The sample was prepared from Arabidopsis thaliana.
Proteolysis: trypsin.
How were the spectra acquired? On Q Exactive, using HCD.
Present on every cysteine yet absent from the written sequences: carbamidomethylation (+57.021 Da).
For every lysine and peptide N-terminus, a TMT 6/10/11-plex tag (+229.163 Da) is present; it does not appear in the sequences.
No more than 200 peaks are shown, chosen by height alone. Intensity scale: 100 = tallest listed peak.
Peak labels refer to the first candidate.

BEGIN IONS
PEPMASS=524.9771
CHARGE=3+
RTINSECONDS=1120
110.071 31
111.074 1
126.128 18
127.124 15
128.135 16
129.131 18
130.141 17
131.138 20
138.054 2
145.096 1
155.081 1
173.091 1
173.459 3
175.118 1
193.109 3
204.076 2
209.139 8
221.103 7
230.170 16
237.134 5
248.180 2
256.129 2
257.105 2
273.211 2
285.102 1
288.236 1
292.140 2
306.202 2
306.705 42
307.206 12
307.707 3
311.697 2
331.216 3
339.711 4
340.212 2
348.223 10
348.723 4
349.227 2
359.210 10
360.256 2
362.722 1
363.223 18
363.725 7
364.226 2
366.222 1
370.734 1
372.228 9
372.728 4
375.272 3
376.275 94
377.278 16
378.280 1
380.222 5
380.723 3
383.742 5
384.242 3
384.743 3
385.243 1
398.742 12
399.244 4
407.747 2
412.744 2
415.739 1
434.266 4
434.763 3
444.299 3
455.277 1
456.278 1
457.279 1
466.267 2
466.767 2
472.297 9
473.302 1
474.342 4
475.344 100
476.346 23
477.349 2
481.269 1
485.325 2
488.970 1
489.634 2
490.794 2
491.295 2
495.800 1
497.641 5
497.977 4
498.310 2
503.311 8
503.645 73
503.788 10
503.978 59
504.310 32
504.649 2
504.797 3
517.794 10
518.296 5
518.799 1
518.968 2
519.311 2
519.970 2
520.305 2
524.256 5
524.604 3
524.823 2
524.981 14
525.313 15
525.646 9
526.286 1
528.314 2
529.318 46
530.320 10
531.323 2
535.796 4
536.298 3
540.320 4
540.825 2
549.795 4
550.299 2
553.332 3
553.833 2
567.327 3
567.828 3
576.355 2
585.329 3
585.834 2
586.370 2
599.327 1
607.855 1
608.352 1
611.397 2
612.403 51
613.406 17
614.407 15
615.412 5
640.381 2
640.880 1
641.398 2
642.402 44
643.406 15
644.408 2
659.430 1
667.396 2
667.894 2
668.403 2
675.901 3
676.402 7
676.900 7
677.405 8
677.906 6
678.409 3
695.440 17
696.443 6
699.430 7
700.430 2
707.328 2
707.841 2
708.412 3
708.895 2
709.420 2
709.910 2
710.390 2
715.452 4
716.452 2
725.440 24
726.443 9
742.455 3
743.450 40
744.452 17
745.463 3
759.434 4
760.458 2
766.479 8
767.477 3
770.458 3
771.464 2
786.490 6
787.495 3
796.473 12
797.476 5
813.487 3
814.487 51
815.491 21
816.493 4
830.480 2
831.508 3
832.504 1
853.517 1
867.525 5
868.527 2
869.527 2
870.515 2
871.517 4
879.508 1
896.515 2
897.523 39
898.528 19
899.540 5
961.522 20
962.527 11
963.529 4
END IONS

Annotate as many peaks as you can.
ion	m/z
y1	376.275
y2	475.344
y3	612.403
y3++	306.705
y4	759.434
y4++	380.222
y5	830.480
y5++	415.739
y6++	466.267
y9++	607.855
b1	359.210
b2	472.297
b3	529.318
b4	642.402
b5	743.450
b6	814.487
b7	961.522
b8++	549.795
b9++	599.327
y4-CH4SO	695.440
y4-CH4SO++	348.223
y5-CH4SO	766.479
y5-CH4SO++	383.742
y6-CH4SO	867.525
y6-CH4SO++	434.266
b5-H2O	725.440
b6-H2O	796.473
b7-CH4SO	897.523
a1	331.216
a2	444.299
a4	614.407
a5	715.452
a6	786.490
prec-CH4SO+++	503.645
prec-H2O+++	518.968
TA-CO internal	145.096
TA-H2O internal	155.081
TA internal	173.091
HV-CO internal	209.139
HV internal	237.134
M(+15.99)H-CO internal	257.105
M(+15.99)H internal	285.102
LGIT internal	385.243
Imm-H	110.071
intact tag	230.170
tag reporter	126.128
tag reporter	127.124
tag reporter	128.135
tag reporter	129.131
tag reporter	130.141
tag reporter	131.138
Imm-H 13C	111.074
y3++ 13C	307.206
y3++ 13C2	307.707
y4-CH4SO++ 13C	348.723
y4-CH4SO++ 13C2	349.227
y1 13C	377.278
y1 13C2	378.280
y4++ 13C	380.723
y5-CH4SO++ 13C	384.242
y6++ 13C	466.767
b2 13C	473.302
y2 13C	476.346
y2 13C2	477.349
prec-CH4SO+++ 13C	503.978
prec-CH4SO+++ 13C2	504.310
prec-CH4SO+++ 13C3	504.649
b3 13C	530.320
b3 13C2	531.323
b8++ 13C	550.299
y9++ 13C	608.352
y3 13C	613.406
a4 13C	615.412
b4 13C	643.406
b4 13C2	644.408
y4-CH4SO 13C	696.443
a5 13C	716.452
b5-H2O 13C	726.443
b5 13C	744.452
y5-CH4SO 13C	767.477
a6 13C	787.495
b6-H2O 13C	797.476
b6 13C	815.491
b6 13C2	816.493
y6-CH4SO 13C	868.527
y6-CH4SO 13C2	869.527
b7-CH4SO 13C	898.528
b7 13C	962.527
b7 13C2	963.529

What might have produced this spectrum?
ELGITAM(+15.99)HVK, probability 99%

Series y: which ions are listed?
y1, y2, y3, y4, y5, y6 and y9.